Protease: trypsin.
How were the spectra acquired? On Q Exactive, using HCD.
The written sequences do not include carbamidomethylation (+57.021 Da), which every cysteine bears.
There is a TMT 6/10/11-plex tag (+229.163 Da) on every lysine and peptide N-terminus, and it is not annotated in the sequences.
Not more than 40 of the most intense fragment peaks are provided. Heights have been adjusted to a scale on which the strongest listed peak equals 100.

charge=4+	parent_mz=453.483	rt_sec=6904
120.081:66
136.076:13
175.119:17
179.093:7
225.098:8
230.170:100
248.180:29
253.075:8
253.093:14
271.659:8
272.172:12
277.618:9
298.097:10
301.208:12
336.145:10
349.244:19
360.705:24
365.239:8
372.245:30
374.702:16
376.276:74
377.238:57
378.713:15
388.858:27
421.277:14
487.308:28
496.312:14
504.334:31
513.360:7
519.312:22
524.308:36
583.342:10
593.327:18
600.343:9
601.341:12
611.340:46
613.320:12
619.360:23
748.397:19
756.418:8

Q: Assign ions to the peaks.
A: y1 (376.28); y2 (504.33); y3 (619.36); y4 (756.42); y4^2 (378.71); b1 (377.24); b2 (524.31); b3 (611.34); b4 (748.40); b4^2 (374.70); y2-17 (487.31); b3-18 (593.33); a1 (349.24); a2 (496.31); a3 (583.34); internal-SH (225.10); internal-HD (253.09); internal-CH (298.10); imm. F (120.08); whole tag (230.17)

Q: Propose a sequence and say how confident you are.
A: FFSHFCHDQK [firm]

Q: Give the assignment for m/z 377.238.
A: Peak at m/z 377.238, assigned b1: the first residue (F), charge 1+.

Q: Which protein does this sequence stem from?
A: Leucine--tRNA ligase, mitochondrial (LARS2, Q15031), residues 573 to 582.